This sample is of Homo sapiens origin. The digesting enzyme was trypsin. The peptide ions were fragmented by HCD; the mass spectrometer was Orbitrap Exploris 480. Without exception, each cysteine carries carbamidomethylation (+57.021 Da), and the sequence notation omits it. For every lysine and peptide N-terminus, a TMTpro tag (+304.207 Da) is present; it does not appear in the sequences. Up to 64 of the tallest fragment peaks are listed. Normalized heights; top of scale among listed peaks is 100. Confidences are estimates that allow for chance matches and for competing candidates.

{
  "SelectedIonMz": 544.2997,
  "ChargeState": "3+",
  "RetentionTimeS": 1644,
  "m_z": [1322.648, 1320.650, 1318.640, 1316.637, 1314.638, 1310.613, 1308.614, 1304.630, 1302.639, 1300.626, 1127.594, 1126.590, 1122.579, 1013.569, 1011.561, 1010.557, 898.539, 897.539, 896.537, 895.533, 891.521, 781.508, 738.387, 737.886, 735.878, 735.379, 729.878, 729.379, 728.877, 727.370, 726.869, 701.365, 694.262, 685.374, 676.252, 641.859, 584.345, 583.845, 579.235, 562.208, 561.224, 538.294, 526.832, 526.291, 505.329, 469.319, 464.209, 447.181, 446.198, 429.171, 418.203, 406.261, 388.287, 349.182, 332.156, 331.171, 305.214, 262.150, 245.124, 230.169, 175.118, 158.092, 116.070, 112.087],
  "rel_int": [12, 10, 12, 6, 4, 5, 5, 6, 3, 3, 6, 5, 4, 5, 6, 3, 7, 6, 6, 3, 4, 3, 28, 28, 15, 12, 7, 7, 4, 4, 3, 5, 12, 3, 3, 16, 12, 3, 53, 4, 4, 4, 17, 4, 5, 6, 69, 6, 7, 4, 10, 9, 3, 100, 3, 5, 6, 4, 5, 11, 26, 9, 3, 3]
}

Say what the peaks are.
175.118 [y1], 262.150 [y2], 349.182 [y3], 464.209 [y4], 579.235 [y5], 694.262 [y6], 406.261 [b1], 505.329 [b2], 469.319 [b3(2+)], 526.832 [b4(2+)], 584.345 [b5(2+)], 641.859 [b6(2+)], 685.374 [b7(2+)], 158.092 [y1-NH3], 245.124 [y2-NH3], 331.171 [y3-H2O], 332.156 [y3-NH3], 446.198 [y4-H2O], 447.181 [y4-NH3], 561.224 [y5-H2O], 562.208 [y5-NH3], 676.252 [y6-H2O], 538.294 [parent-H2O(3+)], 112.087 [R-NH3 immonium], 305.214 [whole tag]

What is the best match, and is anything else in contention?
TVKN[+0.9840]DN[+0.9840]SSR, probability 0.99

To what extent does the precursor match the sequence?
The expected m/z is 544.3012, making the error -2.8 ppm.